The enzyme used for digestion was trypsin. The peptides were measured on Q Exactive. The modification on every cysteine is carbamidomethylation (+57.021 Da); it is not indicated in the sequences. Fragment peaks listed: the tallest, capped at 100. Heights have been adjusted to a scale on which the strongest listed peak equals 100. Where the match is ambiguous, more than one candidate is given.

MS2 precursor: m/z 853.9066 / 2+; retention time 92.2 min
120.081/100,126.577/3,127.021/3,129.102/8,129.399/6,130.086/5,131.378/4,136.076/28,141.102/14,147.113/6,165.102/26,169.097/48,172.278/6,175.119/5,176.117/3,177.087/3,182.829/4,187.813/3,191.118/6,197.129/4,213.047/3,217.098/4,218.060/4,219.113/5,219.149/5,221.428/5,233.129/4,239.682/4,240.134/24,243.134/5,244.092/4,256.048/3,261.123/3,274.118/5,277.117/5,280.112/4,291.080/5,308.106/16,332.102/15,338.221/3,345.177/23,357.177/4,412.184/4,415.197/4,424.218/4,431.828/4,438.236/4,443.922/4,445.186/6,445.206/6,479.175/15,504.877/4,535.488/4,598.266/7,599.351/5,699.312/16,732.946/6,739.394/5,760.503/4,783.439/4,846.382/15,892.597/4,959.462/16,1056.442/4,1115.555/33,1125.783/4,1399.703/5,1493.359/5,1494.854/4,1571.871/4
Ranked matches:
1. FCGNLGVLFTCGFSK, secure, 99%
Mods: only the fixed ones
Theoretical neutral mass: 1705.7956 Da
Error: +1.8 ppm
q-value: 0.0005
Measured neutral mass: 1705.799 Da
Residues whose order the peaks leave open: F1-C2, G3-N4, G6-V7, G12-S14
Fragment ions:
120.081	Imm-F
129.102	y1-H2O
130.086	y1-NH3
147.113	y1
280.112	a2
308.106	b2
332.102	internal-CGN
438.236	y4
445.186	internal-CGNL
479.175	b4
598.266	y5
699.312	y6
846.382	y7
959.462	y8
1115.555	y10
1399.703	y13